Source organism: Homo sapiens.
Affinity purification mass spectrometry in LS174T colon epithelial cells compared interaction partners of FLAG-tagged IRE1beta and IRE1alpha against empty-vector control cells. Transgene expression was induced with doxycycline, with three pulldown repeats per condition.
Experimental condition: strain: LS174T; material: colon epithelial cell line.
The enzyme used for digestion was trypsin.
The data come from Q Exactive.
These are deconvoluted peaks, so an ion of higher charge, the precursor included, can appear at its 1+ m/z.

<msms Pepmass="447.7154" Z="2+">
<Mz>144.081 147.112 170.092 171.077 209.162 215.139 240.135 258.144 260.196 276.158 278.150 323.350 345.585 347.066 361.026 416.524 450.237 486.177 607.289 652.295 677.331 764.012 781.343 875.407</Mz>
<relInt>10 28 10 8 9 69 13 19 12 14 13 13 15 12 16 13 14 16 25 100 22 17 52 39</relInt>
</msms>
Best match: LESDTAMK 99%
Mods: none; Formula: C36H63N9O15S; Calculated mass: 893.4164 Da; Precursor mass error: -0.2 ppm; Matched intensity: 49%; Taxon: Homo sapiens; Termini: one end was not made by the enzyme; Order not fixed by the main ion series: S3-D4, T5-A6
Assignments: y(1) 147.11 | a(2) 215.14 | y(2) 278.15 | y(4) 450.24 | y(6) 652.30 | y(7) 781.34